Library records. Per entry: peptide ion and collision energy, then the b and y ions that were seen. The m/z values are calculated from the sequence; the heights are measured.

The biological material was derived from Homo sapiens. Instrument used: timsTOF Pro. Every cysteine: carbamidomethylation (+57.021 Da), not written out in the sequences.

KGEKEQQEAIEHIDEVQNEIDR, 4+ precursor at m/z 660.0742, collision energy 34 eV
290.146	23 = y2
315.166	5 = b3
350.685	31 = b6++
387.691	31 = y6++
403.230	25 = y3
437.225	25 = y7++
479.235	12 = b8++
514.754	19 = b9++
532.273	25 = y4
571.296	31 = b10++
572.304	38 = b5
615.802	29 = y10++
635.817	21 = b11++
646.315	100 = y5
684.331	26 = y11++
700.362	20 = b6
704.347	20 = b12++
748.852	29 = y12++
760.889	22 = b13++
774.374	38 = y6
805.394	15 = y13++
818.402	38 = b14++
828.421	10 = b7
840.913	25 = y14++
873.442	27 = y7
882.924	14 = b15++
932.458	30 = b16++
957.464	9 = b8
1002.485	5 = y8
1033.493	11 = y17++
1053.509	13 = b18++
1117.512	24 = y9
1141.585	22 = b10
1230.596	5 = y10
1270.627	5 = b11

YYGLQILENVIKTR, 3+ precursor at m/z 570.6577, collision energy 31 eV
308.711	54 = y5++
384.155	50 = b3
404.262	19 = y3
497.239	40 = b4
517.346	100 = y4
616.414	60 = y5

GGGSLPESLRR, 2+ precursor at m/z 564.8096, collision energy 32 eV
259.104	30 = b4
372.188	5 = b5
444.304	19 = y3
531.336	38 = y4
598.283	8 = b7
660.379	28 = y5
757.432	100 = y6
870.516	15 = y7
954.500	6 = b10
1014.569	6 = y9

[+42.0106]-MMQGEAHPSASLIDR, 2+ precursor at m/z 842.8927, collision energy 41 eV
305.099	76 = b2
490.179	41 = b4
603.346	63 = y5
619.221	60 = b5
674.383	40 = y6
690.259	66 = b6
761.415	84 = y7
827.317	40 = b7
858.468	100 = y8
995.527	46 = y9
1066.564	15 = y10
1195.607	57 = y11
1252.628	40 = y12
1510.667	31 = b14

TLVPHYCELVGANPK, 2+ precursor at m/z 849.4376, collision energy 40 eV
215.139	24 = b2
244.166	44 = y2
314.207	28 = b3
358.208	59 = y3
411.260	25 = b4
429.246	51 = y4
486.267	100 = y5
548.319	58 = b5
585.336	55 = y6
698.420	50 = y7
711.382	25 = b6
827.462	34 = y8
871.413	12 = b7
987.493	21 = y9
1000.456	32 = b8
1150.556	39 = y10
1212.608	10 = b10
1269.630	44 = b11
1287.615	48 = y11
1384.668	50 = y12
1454.710	35 = b13

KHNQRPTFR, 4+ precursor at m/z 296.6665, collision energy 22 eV
266.161	55 = b2
322.187	100 = y2
338.698	8 = y5++
380.204	35 = b3
402.727	41 = y6++
423.235	57 = y3
459.749	38 = y7++
508.263	19 = b4
520.288	71 = y4

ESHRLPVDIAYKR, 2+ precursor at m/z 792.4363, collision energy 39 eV
510.242	100 = b4
537.314	42 = y4
650.398	65 = y5
934.474	21 = b8
961.547	18 = y8
1074.631	42 = y9

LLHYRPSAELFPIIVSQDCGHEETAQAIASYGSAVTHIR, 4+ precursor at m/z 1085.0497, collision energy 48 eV
288.203	96 = y2
313.193	42 = y5++
420.738	45 = y8++
425.262	44 = y3
502.270	38 = y9++
526.310	21 = y4
527.298	23 = b4
534.285	48 = b9++
545.786	100 = y10++
581.304	64 = y11++
590.827	54 = b10++
625.378	39 = y5
637.846	45 = y12++
664.362	86 = b11++
673.365	45 = y13++
683.399	60 = b5
696.415	20 = y6
712.888	22 = b12++
737.394	9 = y14++
769.430	61 = b13++
783.447	52 = y7
823.436	32 = y16++
840.469	49 = y8
875.506	53 = b15++
1003.532	22 = y9
1067.563	22 = b9
1090.564	32 = y10
1129.535	22 = y21++
1161.601	49 = y11
1180.647	61 = b10
1274.685	21 = y12
1327.716	20 = b11
1345.722	36 = y13
1346.663	25 = b23++
1400.670	23 = y26++
1457.212	50 = y27++
1496.735	25 = b26++
1505.738	21 = y28++
1532.253	10 = b27++
1579.272	10 = y29++
1624.314	36 = b29++

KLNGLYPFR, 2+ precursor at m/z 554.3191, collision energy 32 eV
356.229	18 = b3
413.251	24 = b4
419.240	48 = y3
526.335	33 = b5
582.303	60 = y4
689.398	31 = b6
695.388	21 = y5
752.409	53 = y6
866.452	100 = y7
979.536	31 = y8

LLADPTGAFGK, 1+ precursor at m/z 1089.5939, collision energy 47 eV
422.240	13 = y4
479.261	66 = y5
677.362	100 = y7
739.398	13 = b8
863.426	14 = y9
886.467	58 = b9
943.488	13 = b10

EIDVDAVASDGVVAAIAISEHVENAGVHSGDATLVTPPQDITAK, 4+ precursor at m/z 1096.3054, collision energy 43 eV
358.161	94 = b3
457.229	89 = b4
485.764	70 = y9++
572.256	100 = b5
643.293	68 = b6
742.362	51 = b7
813.399	43 = b8
869.473	54 = y8
875.952	28 = y17++
900.431	22 = b9
925.486	49 = y18++
970.520	39 = y9
1069.589	20 = y10
1081.552	58 = b22++
1171.548	9 = b12
1229.122	20 = y24++
1283.721	21 = y12
1393.701	55 = y27++
1429.220	31 = y28++
1525.774	31 = b16

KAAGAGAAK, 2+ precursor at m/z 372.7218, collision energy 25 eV
289.187	25 = y3
328.198	29 = b4
346.208	43 = y4
417.246	42 = y5
456.257	30 = b6
474.267	46 = y6
527.294	59 = b7
545.304	49 = y7
616.341	100 = y8

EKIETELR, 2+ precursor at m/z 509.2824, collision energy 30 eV
258.145	42 = b2
288.203	30 = y2
371.229	11 = b3
417.246	46 = y3
500.271	12 = b4
518.293	41 = y4
601.319	23 = b5
647.336	100 = y5
760.420	70 = y6
843.446	11 = b7
888.515	14 = y7

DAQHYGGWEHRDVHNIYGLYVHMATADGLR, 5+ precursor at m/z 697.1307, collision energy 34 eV
315.130	19 = b3
345.224	59 = y3
452.189	30 = b4
460.251	15 = y4
486.240	40 = y9++
531.289	32 = y5
535.774	32 = y10++
615.252	25 = b5
617.306	26 = y11++
632.336	36 = y6
673.848	44 = y12++
702.359	37 = y13++
703.373	86 = y7
726.806	23 = b12++
776.340	15 = b13++
783.890	100 = y14++
834.414	48 = y8
840.432	6 = y15++
844.869	26 = b14++
897.454	20 = y16++
971.473	32 = y9
1044.417	16 = b9
1068.475	18 = b18++
1070.541	23 = y10
1125.017	13 = b19++
1206.549	25 = b20++
1233.604	6 = y11
1256.083	19 = b21++